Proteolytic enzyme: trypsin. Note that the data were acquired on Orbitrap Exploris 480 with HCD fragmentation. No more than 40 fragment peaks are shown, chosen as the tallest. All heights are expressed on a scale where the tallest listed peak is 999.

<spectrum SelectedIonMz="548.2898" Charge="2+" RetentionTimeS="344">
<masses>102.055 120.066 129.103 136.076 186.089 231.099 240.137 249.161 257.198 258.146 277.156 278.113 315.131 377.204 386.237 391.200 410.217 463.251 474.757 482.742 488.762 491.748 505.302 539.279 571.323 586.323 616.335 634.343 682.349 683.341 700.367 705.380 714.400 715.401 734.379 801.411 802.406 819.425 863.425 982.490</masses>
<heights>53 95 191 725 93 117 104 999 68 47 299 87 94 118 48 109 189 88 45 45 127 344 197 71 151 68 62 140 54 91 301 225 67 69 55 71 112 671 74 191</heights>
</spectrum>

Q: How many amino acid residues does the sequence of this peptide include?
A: 9 residues in total.

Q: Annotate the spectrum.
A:
- y1 +T, 120.066
- y3 +KE, 377.204
- y4 +K, 505.302
- y5 +E, 634.343
- y6 +A, 705.380
- y7 +N, 819.425
- y7++, 410.217
- y8 +Y, 982.490
- y8++, 491.748
- b2 +LY, 277.156
- b3 +N, 391.200
- b8++, 488.762
- y1-H2O, 102.055
- y2-H2O, 231.099
- y5-H2O, 616.335
- y7-H2O, 801.411
- y7-NH3, 802.406
- y8-H2O++, 482.742
- a2, 249.161
- internal NA, 186.089
- internal EK-H2O, 240.137
- internal KK, 257.198
- internal EK, 258.146
- internal YN, 278.113
- internal NAE, 315.131
- Y immonium, 136.076

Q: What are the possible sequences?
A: LYNAEKKET (0.99)

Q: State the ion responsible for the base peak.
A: The annotation at m/z 249.161 is a2, which stands for the first 2 residues (LY), charge 1+, minus CO.

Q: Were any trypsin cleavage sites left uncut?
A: Missed cleavages: 2; C-terminal to K6 and K7.

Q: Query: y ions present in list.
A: y1, y3, y4, y5, y6, y7 and y8.

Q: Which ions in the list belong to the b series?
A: b2, b3 and b8.